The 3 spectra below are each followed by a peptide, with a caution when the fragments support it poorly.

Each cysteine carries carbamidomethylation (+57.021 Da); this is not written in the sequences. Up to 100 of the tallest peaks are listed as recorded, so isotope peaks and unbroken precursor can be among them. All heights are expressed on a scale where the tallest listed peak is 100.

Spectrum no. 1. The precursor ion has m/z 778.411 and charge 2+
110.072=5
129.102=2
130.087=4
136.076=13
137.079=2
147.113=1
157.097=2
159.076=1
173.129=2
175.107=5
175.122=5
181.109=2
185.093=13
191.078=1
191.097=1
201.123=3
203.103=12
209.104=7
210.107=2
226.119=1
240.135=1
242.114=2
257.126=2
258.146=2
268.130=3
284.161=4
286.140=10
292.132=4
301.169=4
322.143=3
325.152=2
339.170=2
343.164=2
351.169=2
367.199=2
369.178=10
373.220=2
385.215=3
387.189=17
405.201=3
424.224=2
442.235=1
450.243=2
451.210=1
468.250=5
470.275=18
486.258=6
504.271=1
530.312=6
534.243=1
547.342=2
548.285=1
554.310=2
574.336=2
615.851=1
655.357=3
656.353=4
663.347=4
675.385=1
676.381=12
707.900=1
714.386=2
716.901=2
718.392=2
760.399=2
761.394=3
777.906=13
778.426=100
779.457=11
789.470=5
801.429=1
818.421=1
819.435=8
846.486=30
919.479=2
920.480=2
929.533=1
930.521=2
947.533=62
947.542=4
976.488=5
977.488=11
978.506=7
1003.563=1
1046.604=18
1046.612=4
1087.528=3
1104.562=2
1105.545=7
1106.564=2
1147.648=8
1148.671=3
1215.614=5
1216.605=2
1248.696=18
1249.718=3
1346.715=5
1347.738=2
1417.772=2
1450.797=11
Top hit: unidentified

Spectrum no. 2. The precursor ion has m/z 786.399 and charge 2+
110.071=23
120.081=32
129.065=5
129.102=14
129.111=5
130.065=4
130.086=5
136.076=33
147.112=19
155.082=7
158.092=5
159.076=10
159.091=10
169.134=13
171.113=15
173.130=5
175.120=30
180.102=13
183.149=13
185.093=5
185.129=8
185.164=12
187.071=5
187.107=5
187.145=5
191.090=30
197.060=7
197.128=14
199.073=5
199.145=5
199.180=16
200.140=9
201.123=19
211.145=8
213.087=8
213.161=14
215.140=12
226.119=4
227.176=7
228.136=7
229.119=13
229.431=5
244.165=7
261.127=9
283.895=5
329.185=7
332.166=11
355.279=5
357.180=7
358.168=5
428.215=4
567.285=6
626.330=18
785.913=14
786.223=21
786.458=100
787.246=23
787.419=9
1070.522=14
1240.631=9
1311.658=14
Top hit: no reliable match

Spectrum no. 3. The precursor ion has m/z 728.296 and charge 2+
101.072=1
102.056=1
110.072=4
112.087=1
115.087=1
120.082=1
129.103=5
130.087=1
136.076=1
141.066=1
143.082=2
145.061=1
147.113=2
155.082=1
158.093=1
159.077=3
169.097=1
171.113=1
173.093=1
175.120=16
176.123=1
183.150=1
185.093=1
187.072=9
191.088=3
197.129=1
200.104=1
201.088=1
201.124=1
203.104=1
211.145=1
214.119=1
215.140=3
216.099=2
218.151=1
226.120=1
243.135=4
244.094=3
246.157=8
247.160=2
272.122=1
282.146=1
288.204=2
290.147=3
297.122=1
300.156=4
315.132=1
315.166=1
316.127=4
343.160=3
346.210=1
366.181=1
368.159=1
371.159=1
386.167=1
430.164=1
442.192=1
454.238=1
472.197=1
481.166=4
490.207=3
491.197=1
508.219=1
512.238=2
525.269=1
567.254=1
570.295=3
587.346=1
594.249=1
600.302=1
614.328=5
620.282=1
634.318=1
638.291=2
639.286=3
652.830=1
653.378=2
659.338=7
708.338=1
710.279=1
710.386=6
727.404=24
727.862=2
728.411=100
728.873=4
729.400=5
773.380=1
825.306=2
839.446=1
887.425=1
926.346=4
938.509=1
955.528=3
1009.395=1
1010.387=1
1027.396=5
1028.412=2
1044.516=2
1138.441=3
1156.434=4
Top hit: unknown

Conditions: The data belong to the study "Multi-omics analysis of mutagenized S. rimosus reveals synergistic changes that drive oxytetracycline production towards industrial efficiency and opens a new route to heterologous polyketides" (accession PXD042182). Sample origin: Streptomyces rimosus subsp. rimosus. The digesting enzyme was trypsin. MS/MS acquired on Q Exactive HF. Multiply charged fragments may be listed at their singly charged m/z, since the data were charge-deconvoluted.